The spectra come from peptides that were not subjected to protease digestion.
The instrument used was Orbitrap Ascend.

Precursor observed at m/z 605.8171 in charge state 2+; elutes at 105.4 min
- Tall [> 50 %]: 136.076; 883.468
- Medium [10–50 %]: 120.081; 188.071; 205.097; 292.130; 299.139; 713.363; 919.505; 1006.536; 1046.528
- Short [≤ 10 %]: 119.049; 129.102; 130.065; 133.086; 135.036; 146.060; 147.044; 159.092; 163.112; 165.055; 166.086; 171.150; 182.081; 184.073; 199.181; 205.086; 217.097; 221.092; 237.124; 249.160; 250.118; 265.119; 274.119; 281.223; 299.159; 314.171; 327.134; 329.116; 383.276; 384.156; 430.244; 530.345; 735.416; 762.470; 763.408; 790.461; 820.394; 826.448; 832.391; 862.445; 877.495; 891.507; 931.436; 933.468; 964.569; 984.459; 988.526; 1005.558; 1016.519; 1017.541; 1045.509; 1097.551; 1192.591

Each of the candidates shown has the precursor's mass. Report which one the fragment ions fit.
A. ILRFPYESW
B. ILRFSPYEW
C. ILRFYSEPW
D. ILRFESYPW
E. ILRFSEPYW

Answer: A
Matched b and y ions: 9 for A, 7 for B, 6 for C, 6 for D and 6 for E.

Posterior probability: 99%
Peak annotations: 120.081 -> Imm-F; 136.076 -> Imm-Y; 159.092 -> Imm-W; 199.181 -> a2; 205.097 -> y1; 274.119 -> y2-H2O; 292.130 -> y2; 383.276 -> b3; 530.345 -> b4; 762.470 -> a6; 790.461 -> b6; 891.507 -> a7; 919.505 -> b7; 984.459 -> y7; 988.526 -> b8-H2O; 1006.536 -> b8; 1097.551 -> y8
Looks chimeric with: YYGLYRDLF/2 at m/z 605.30, with 166.086 -> y1; 327.134 -> b2; 384.156 -> b3; 713.363 -> y5; 826.448 -> y6; 883.468 -> y7; 931.436 -> b7; 1046.528 -> y8